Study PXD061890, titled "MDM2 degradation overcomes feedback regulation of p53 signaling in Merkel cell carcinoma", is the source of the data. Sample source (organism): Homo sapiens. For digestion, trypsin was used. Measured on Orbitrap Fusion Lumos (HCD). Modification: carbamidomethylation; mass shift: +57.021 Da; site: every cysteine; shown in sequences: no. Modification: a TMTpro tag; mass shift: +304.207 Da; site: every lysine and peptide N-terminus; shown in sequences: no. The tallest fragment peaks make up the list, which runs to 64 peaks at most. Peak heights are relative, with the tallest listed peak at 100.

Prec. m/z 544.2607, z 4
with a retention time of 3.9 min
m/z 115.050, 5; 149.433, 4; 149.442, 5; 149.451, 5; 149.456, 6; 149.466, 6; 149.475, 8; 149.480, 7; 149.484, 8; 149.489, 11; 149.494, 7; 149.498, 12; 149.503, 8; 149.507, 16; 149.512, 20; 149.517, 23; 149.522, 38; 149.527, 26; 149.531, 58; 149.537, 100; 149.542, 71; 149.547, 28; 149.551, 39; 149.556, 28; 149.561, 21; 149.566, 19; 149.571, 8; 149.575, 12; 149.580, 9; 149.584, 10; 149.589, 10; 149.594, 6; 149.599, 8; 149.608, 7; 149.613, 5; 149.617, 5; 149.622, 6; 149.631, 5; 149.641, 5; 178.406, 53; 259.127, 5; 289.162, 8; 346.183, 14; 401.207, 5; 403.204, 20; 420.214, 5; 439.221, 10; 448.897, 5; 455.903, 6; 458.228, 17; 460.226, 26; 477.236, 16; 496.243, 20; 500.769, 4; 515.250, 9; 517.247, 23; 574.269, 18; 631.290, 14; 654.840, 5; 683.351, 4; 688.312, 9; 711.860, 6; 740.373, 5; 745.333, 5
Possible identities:
- M(+15.99)GRPTHSGGGGGGGGGGGGGGGGR	0.95
Calculated mass: 2173.0116 Da
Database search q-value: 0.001
Organism: Homo sapiens
Measured neutral mass: 2173.014 Da
Termini: one end was not made by the enzyme
Residues whose order the peaks leave open: M1-H6, S7-G9, G22-R24
Assigned peaks:
289.162,y3
346.183,y4
403.204,y5
460.226,y6
517.247,y7
259.127,y7^2+
574.269,y8
631.290,y9
688.312,y10
745.333,y11
500.769,b6^2+
401.207,b9^3+
420.214,b10^3+
439.221,b11^3+
458.228,b12^3+
477.236,b13^3+
496.243,b14^3+
515.250,b15^3+